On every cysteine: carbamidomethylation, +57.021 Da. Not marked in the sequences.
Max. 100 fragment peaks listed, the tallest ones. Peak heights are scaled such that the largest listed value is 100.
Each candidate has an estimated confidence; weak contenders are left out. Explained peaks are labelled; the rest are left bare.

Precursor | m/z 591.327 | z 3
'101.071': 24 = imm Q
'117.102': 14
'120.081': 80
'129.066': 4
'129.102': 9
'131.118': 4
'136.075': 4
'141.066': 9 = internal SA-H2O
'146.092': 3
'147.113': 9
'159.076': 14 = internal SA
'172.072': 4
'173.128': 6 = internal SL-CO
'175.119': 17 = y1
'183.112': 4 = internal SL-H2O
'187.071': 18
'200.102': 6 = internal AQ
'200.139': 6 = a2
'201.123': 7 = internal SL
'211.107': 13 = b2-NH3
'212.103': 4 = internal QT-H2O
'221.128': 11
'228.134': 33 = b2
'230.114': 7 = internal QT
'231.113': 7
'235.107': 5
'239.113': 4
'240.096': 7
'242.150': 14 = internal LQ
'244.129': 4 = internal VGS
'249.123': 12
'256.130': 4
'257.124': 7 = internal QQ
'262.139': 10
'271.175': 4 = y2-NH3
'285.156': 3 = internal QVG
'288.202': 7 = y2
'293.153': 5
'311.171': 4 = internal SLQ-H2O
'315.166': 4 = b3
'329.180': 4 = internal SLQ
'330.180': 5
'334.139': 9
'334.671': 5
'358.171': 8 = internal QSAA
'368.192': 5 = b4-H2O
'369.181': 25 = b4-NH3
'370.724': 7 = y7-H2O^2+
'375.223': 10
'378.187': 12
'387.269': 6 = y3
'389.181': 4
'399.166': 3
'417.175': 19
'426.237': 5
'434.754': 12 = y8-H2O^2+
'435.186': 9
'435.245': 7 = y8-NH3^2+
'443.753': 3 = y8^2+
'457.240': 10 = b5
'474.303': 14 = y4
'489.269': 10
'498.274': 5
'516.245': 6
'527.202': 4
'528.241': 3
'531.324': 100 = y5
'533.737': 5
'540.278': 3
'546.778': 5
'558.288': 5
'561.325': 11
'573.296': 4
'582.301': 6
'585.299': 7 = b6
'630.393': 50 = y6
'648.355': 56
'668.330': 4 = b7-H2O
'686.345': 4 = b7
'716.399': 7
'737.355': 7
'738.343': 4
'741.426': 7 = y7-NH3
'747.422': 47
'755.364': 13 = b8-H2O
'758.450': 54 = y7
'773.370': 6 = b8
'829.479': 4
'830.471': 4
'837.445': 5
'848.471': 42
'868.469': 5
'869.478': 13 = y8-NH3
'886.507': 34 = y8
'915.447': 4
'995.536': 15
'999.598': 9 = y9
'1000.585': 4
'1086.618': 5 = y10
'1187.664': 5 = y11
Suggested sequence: VQSAAQTSLQQVGSVIR - almost certain, 99%
Modifications: none
Monoisotopic mass: 1770.9588 Da
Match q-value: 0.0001
Precursor neutral mass: 1770.959 Da
Residues whose order the peaks leave open: V1-Q2
Looks chimeric with: ADFTVSSVLDK/2 at m/z 591.31, with y1 (147.11), b2 (187.07), y2 (262.14), b3 (334.14), y3 (375.22), b4 (435.19), y5 (561.33), y6 (648.36), y7 (747.42), y8 (848.47), y9 (995.54)

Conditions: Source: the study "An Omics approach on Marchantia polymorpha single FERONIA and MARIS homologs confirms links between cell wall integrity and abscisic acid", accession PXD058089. The sample derives from Marchantia polymorpha. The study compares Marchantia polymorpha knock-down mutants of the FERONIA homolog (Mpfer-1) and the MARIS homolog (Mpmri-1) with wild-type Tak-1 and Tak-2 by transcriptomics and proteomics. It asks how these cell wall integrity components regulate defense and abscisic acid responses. The sample: run type: fraction series; material: thallus with rhizoids; pooled conditions: Tak-1, Tak-2, Mpfer-1, Mpmri-1; extract: strong cation exchange fractionation; fraction: SCX fraction 5. Digestion: trypsin. The fragmentation method was HCD, and the measurements were made on Q Exactive Plus.